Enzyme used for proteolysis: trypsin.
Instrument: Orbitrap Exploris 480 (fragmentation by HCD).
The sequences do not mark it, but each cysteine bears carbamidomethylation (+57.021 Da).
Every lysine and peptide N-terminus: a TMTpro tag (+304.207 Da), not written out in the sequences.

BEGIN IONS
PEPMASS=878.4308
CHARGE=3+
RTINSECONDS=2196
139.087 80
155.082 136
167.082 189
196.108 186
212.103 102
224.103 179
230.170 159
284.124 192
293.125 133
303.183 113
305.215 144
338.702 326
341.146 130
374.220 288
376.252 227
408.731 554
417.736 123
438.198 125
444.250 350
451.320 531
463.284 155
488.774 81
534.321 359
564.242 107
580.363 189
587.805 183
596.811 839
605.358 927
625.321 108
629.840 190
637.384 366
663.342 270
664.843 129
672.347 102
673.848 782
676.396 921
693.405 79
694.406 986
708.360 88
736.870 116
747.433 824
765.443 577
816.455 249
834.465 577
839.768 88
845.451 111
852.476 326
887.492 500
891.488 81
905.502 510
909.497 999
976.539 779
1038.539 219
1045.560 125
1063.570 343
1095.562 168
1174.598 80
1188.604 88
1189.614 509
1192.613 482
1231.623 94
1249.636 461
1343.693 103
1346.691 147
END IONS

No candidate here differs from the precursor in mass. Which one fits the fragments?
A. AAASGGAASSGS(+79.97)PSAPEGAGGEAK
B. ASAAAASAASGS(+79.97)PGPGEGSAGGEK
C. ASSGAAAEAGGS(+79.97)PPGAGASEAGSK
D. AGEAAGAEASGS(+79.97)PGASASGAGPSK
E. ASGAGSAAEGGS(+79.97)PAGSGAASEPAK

The answer is ASAAAASAASGS(+79.97)PGPGEGSAGGEK, option B.

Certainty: 0.99
Fragment matches:
* 451.320 = y1
* 580.363 = y2
* 637.384 = y3
* 694.406 = y4
* 765.443 = y5
* 852.476 = y6
* 909.497 = y7
* 1038.539 = y8
* 1095.562 = y9
* 1192.613 = y10
* 596.811 = y10++
* 1249.636 = y11
* 625.321 = y11++
* 1346.691 = y12
* 673.848 = y12++
* 376.252 = b1
* 463.284 = b2
* 534.321 = b3
* 605.358 = b4
* 676.396 = b5
* 747.433 = b6
* 834.465 = b7
* 905.502 = b8
* 976.539 = b9
* 1063.570 = b10
* 338.702 = y4-H2O++
* 374.220 = y5-H2O++
* 417.736 = y6-H2O++
* 891.488 = y7-H2O
* 1174.598 = y10-H2O
* 587.805 = y10-H2O++
* 1231.623 = y11-H2O
* 664.843 = y12-H2O++
* 708.360 = y13-H3PO4++
* 736.870 = y14-H3PO4++
* 816.455 = b7-H2O
* 887.492 = b8-H2O
* 1045.560 = b10-H2O
* 1189.614 = b12-H3PO4
* 1343.693 = b14-H3PO4
* 155.082 = internal-PG
* 212.103 = internal-GPG
* 284.124 = internal-PGE
* 341.146 = internal-GPGE
* 438.198 = internal-PGPGE
* 305.215 = intact tag